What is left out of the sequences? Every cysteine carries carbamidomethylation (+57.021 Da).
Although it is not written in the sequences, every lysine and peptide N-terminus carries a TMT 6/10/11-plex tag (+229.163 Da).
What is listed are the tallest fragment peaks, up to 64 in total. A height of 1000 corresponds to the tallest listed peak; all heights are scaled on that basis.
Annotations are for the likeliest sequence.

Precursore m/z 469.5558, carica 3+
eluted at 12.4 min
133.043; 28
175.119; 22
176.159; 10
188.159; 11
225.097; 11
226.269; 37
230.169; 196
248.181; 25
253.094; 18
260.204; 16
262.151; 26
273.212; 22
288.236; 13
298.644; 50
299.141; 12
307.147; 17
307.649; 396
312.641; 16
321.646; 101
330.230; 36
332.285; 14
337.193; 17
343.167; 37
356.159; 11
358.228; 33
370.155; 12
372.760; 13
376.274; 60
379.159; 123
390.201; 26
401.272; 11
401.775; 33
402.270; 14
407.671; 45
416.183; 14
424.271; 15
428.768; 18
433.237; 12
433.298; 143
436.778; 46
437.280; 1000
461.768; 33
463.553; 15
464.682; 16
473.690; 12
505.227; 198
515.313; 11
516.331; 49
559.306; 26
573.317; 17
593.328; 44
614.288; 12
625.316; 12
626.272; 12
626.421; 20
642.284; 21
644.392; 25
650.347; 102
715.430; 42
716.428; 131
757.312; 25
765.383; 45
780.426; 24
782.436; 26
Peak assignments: [(376.274, "y1 +K"), (433.298, "y2 +G"), (593.328, "y3 +C"), (650.347, "y4 +G"), (765.383, "y5 +D"), (390.201, "b1 +C"), (505.227, "b2 +D"), (642.284, "b3 +H"), (321.646, "b3++"), (757.312, "b4 +D"), (379.159, "b4++"), (407.671, "b5++ +G"), (312.641, "b3-H2O++"), (370.155, "b4-H2O++"), (614.288, "a3"), (463.553, "parent-H2O+++"), (133.043, "Imm-C(cam)"), (230.169, "cleaved tag")]
Proposed sequence: CDHDGCGK
Match confidence: high, 99%
Close rivals: -
PTMs: only the fixed ones | Formula: C50[13C]8H93N15[15N]2O19S2 | Calculated mass: 1405.6484 Da | Precursor mass error: -2.0 ppm | Bond coverage: 7 of 7 | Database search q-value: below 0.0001 | Protein's organism: Homo sapiens | Precursor neutral mass: 1405.646 Da

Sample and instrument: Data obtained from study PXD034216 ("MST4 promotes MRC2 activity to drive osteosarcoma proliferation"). The sample was obtained from Homo sapiens. Recorded for this sample: strain: SaOS-2; material: osteosarcoma cells; tmt mix: MST4 overexpression and empty vector control, three replicates each. Peptides were generated by digestion with trypsin. Instrument: Orbitrap Fusion, HCD.